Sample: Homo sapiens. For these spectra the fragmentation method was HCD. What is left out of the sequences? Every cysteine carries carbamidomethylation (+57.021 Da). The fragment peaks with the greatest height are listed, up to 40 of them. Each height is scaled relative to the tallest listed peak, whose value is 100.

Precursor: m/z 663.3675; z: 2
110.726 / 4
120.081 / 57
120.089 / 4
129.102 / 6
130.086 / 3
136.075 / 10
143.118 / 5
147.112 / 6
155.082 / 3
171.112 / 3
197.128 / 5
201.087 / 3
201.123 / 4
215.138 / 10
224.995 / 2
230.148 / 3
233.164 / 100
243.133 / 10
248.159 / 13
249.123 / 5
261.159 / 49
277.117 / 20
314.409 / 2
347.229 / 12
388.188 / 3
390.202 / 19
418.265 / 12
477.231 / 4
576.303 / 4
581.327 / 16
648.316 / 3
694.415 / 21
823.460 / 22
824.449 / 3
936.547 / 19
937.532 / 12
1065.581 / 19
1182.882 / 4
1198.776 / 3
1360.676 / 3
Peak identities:
147.112  y1
248.159  y2
347.229  y3
418.265  y4
581.327  y5
694.415  y6
823.460  y7
936.547  y8
1065.581  y9
261.159  b2
390.202  b3
129.102  y1-18
130.086  y1-17
230.148  y2-18
233.164  a2
143.118  internal AV-28
171.112  internal AV
201.123  internal VT
215.138  internal EI-28
243.133  internal EI
249.123  internal FE-28
277.117  internal FE
477.231  internal ELYA
120.081  imm(F)
136.075  imm(Y)
Best hit: IFEIELYAVTK 99%
Modifications: none
Chemical formula: C64H100N12O18
Explained intensity: 89%
Backbone bonds with an ion: 9 of 10
Source protein: Peptidyl-prolyl cis-trans isomerase FKBP7 (FKBP7, Q9Y680)